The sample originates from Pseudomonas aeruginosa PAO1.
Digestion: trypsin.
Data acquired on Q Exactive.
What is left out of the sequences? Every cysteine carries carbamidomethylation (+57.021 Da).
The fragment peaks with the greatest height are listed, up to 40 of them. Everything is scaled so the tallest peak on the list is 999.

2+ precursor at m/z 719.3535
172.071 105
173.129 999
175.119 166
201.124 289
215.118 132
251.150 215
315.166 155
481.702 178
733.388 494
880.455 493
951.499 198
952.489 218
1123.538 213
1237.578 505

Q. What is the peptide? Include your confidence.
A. SINGDAFSDEVKR, 0.99

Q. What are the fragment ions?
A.
173.13: a2
1237.58: y11
733.39: y6
880.46: y7
201.12: b2
1123.54: y10
951.50: y8
175.12: y1
315.17: b3
172.07: int NG

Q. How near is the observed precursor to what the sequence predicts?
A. That is an error of +2.0 ppm, since the calculated m/z is 719.3521.

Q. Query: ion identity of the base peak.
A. m/z 173.129 = a2; the first 2 residues (SI), charge 1+, minus CO.

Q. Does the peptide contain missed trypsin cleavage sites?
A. The count is 1, after K12.